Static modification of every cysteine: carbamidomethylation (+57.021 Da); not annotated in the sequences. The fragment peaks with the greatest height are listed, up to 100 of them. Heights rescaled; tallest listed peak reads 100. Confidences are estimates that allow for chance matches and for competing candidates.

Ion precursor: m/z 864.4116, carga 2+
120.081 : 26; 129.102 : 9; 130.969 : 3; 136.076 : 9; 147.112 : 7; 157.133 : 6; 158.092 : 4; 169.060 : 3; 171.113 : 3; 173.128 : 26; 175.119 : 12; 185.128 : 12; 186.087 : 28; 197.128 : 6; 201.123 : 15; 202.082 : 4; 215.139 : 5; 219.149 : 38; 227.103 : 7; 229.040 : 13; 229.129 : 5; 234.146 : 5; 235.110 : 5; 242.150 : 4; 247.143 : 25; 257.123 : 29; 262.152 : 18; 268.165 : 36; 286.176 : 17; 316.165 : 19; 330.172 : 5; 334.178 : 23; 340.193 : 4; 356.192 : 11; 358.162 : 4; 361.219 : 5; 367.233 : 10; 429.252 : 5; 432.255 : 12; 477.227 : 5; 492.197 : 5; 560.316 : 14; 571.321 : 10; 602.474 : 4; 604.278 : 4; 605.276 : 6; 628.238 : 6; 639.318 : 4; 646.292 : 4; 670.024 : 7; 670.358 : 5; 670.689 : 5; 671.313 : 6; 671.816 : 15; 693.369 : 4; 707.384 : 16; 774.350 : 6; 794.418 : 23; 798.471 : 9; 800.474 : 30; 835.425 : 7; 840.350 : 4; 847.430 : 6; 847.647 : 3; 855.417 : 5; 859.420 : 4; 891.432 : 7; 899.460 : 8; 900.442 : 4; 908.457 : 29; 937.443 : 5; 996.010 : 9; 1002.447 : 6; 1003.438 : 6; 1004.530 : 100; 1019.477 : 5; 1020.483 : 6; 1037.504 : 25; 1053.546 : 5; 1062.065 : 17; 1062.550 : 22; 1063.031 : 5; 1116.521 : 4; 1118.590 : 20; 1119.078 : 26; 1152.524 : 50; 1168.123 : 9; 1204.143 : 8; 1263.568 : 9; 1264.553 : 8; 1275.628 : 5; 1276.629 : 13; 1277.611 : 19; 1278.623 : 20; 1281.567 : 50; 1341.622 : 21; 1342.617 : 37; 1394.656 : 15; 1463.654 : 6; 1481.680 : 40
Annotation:
  175.119 y1
  262.152 y2
  361.219 y3
  432.255 y4
  560.316 y5
  707.384 y6
  794.418 y7
  908.457 y8
  1037.504 y9
  1152.524 y10
  1281.567 y11
  1394.656 y12
  1481.680 y13
  247.143 b2
  334.178 b3
  158.092 y1-NH3
  891.432 y8-NH3
  1019.477 y9-H2O
  1020.483 y9-NH3
  1263.568 y11-H2O
  1264.553 y11-NH3
  1463.654 y13-H2O
  229.129 b2-H2O
  316.165 b3-H2O
  429.252 b4-H2O
  1003.438 b9-H2O
  219.149 a2
  855.417 parent-H2O^2
  358.162 LED internal
  120.081 immonium F
ID: VFSLEDENSFQAVSR
Conf.: 0.99
Modifications: none | Share of listed intensity explained: 39% | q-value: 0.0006 | From protein: Arf-GAP with GTPase, ANK repeat and PH domain-containing protein 2 (AGAP2, Q99490) | Location: 478-492 | Taxon: Homo sapiens | Neutral mass: 1726.809 Da

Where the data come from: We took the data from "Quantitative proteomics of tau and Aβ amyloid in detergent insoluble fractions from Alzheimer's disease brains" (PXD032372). The biological material was derived from Homo sapiens. Sample details: material: frontal cortex; clinical group: Alzheimer's disease. The protease used was trypsin. The fragmentation method was HCD, and the measurements were made on Orbitrap Eclipse.